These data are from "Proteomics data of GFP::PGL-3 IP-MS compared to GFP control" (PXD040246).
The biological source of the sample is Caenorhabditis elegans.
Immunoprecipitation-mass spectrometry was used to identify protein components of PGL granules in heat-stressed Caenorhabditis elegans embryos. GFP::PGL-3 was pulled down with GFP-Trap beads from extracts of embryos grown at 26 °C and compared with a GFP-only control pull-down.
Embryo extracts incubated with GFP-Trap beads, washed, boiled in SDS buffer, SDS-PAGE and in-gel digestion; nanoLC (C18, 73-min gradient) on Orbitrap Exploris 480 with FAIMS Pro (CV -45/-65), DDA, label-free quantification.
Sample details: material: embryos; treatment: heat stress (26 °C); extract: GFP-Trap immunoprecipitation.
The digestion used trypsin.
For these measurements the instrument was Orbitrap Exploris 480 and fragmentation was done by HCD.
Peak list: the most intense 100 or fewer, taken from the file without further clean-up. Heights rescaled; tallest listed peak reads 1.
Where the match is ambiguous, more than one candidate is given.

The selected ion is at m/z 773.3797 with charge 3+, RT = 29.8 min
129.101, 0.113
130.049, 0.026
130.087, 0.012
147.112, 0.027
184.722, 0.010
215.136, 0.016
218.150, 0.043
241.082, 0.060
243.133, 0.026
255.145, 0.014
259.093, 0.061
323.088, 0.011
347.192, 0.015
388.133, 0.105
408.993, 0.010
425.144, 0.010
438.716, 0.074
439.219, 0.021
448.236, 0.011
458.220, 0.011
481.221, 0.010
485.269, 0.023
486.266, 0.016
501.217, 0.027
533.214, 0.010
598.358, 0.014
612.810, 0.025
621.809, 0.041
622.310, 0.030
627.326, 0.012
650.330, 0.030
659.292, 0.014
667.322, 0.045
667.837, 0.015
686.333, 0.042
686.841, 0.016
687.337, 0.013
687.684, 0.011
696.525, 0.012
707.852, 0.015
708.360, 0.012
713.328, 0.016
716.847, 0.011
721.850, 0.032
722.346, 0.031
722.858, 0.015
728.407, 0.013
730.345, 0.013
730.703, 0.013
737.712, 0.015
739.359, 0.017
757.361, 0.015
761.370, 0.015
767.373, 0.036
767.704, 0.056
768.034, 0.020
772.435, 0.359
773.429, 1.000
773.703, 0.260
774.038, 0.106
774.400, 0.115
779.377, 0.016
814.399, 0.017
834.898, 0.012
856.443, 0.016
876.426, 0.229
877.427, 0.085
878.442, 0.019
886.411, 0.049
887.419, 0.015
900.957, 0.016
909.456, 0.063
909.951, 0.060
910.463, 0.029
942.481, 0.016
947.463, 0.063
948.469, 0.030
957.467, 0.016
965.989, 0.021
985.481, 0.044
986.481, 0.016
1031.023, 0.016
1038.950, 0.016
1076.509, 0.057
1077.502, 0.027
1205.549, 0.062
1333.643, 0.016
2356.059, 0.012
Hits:
  [+42.0106]-SEEIKQEVKEEAPETTTEAK (firm)
Chemical formula: C97H160N24O41 | Monoisotopic mass: 2317.1173 Da | Bond coverage: 17 of 19 | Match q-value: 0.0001 | Protein's organism: Caenorhabditis elegans | Observed mass: 2317.117 Da
Peak identities: y1 = 147.112 | y2 = 218.150 | y3 = 347.192 | y4 = 448.236 | y6 = 650.330 | y7 = 779.377 | y8 = 876.426 | y8 2+ = 438.716 | y9 = 947.463 | y10 = 1076.509 | y11 = 1205.549 | y12 = 1333.643 | y12 2+ = 667.322 | y16 2+ = 909.456 | y17 2+ = 965.989 | b1 = 130.049 | b2 = 259.093 | b3 = 388.133 | b4 = 501.217 | b6 = 757.361 | b7 = 886.411 | b8 = 985.481 | b10 2+ = 621.809 | b11 2+ = 686.333 | b12 2+ = 721.850 | b14 2+ = 834.898 | y1-H2O = 129.101 | y1-NH3 = 130.087 | y7-H2O = 761.370 | y13-H2O 2+ = 707.852 | b2-H2O = 241.082 | b6-H2O = 739.359 | b10-H2O 2+ = 612.810 | b12-NH3 2+ = 713.328 | prec-H2O 3+ = 767.373 | prec-NH3 3+ = 767.704 | int EI-CO = 215.136 | int EI = 243.133 | int KEEA = 458.220 | int KQEV = 485.269 | y8 2+ iso1 = 439.219 | b10 2+ iso1 = 622.310 | b11 2+ iso1 = 686.841 | b11 2+ iso2 = 687.337 | y13-H2O 2+ iso1 = 708.360 | b12 2+ iso1 = 722.346 | prec-NH3 3+ iso1 = 768.034 | y8 iso1 = 877.427 | b7 iso1 = 887.419 | y16 2+ iso1 = 909.951 | y9 iso1 = 948.469 | b8 iso1 = 986.481